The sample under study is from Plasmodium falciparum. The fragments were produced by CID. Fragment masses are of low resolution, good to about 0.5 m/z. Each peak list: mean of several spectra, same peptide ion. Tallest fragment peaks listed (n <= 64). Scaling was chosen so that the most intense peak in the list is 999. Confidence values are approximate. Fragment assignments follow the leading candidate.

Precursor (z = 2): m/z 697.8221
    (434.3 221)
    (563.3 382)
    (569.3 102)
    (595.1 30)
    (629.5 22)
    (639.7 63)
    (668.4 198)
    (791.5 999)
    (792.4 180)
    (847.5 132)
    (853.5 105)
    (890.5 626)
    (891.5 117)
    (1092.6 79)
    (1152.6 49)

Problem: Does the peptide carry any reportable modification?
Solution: None.

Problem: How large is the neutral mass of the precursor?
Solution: Mass (neutral) 1393.630 Da, computed as (m/z − 1.00728) × 2.

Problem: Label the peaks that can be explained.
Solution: {"y3": 434.3, "y4": 563.3, "y6": 791.5, "y7": 890.5, "y9": 1152.6, "b10": 1092.6, "y6 isotope": 792.4, "y7 isotope": 891.5}

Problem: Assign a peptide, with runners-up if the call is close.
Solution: {"GANDFVLDEMQR": "99%"}

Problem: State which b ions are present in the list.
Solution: b10.

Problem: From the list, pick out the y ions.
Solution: y3, y4, y6, y7 and y9.

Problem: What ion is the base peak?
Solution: m/z 791.5 is identified as y6, representing the last 6 residues (LDEMQR), charge 1+.